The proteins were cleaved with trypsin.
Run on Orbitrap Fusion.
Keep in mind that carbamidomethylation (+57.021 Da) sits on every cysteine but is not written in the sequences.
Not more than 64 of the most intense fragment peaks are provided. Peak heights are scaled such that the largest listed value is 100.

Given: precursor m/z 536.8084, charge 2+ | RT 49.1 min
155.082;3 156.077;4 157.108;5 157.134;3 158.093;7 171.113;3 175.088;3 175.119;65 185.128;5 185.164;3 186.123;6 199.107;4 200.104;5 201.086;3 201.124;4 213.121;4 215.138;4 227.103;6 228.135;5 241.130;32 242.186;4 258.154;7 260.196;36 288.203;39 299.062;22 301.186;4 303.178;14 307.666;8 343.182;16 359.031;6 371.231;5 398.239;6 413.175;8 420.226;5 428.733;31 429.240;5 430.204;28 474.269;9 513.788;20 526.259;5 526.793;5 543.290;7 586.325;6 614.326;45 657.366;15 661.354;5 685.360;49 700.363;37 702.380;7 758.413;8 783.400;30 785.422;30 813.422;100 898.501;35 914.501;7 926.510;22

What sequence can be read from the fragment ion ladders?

A neutral mass of 1071.602 Da follows from the precursor at m/z 536.8084 with charge 2+.

b ions in order from the N-terminus, measured from a proton (1.007):
b 430.204: +429.197 = residues left unassigned
b 543.290: +113.086 = L/I
b 614.326: +71.036 = A
b 685.360: +71.034 = A
b 813.422: +128.062 = Q
b 926.510: +113.088 = L/I
From the final b ion to the whole peptide (MH+ minus water): 128.09 = K

These steps get as far as (429.197 Da)LAAQLK, leaving the gaps open. Each L may be isoleucine.

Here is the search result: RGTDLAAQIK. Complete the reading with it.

- RGTD: calculated 429.197, observed 429.197
Peptide mass: 1071.604 Da (calculated).

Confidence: 99%
Interpreted peaks: b8 (813.422), b7 (685.360), b6 (614.326), y2 (260.196), y9-H2O (898.501), a8 (785.422), b4 (430.204), b9 (926.510), b7++ (343.182), a7 (657.366), b4-NH3 (413.175), b6++ (307.666), b5 (543.290), int. AQ (200.104), y3-NH3 (371.231), b5-NH3 (526.259), int. LA (185.128), y2-H2O (242.186), int. LA-CO (157.134)